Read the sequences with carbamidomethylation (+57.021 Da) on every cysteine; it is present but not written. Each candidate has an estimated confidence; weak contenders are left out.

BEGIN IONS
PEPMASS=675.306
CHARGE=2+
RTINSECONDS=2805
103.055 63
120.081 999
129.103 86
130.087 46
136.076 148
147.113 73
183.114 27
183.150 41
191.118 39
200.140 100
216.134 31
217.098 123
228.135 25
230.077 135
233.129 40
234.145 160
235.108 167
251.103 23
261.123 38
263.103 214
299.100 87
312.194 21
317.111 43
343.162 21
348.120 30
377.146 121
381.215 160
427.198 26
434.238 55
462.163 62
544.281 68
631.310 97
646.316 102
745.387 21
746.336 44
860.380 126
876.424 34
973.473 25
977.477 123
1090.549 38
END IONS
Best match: FDNINDSYFSK
Estimated confidence: almost certain, 99%
Chemical formula: C61H84N14O21 | Monoisotopic mass: 1348.5935 Da | Bond coverage: 9 of 10 | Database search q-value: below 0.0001 | From protein: Lipoprotein (HMPREF9195_01444, A0AA87NQL0) | Residues: 521-531 | Measured neutral mass: 1348.597 Da
Fragment matches: 120.081 imm. F | 129.103 y1-H2O | 130.087 y1-NH3 | 136.076 imm. Y | 147.113 y1 | 200.140 internal-NI-CO | 216.134 y2-H2O | 228.135 internal-NI | 230.077 internal-DN | 234.145 y2 | 235.108 a2 | 251.103 internal-SY | 263.103 b2 | 299.100 internal-NDS-H2O | 317.111 internal-NDS | 343.162 internal-DNI | 377.146 b3 | 381.215 y3 | 544.281 y4 | 631.310 y5 | 746.336 y6 | 860.380 y7 | 973.473 y8
Further peaks fit a co-eluting peptide: YPITMVPDTTGR [z=2] - 261.123 b2 | 434.238 y4 | 646.316 y6 | 745.387 y7 | 876.424 y8 | 977.477 y9

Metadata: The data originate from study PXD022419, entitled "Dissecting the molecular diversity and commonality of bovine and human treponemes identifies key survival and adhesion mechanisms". Sample details: material: cell pellet. Proteins were subjected to digestion with trypsin. MS used: Q Exactive.